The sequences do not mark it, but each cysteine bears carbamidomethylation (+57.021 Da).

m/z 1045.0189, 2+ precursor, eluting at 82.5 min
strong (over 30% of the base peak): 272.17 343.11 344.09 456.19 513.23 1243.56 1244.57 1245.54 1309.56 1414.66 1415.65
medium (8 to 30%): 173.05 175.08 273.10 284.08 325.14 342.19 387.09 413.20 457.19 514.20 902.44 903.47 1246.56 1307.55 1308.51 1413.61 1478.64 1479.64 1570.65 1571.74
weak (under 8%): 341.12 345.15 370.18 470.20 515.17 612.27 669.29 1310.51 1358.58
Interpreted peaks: 175.08 y1 +R | 387.09 y3 +PD | 1307.55 y11 | 173.05 b1 +(+43.01)-E | 272.17 b2 +V | 343.11 b3 +A | 456.19 b4 +L | 513.23 b5 +G | 612.27 b6 +V | 669.29 b7 +G | 370.18 y3-NH3 | 325.14 b3-H2O | 457.19 b4 isotope
First choice: (+43.01)-EVALGVGIPEDAIFTM(+15.99)PDR
Conf.: 0.85
PTMs: carbamylation on the N-terminus and oxidation on M16 | Theoretical neutral mass: 2088.0198 Da | Error: +1.7 ppm | Backbone bonds with an ion: 10 of 18 | Measured neutral mass: 2088.023 Da

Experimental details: Peptides were produced with trypsin as the protease. Method used for fragmentation: HCD. Low-resolution MS/MS; allow 0.5 m/z on fragment masses.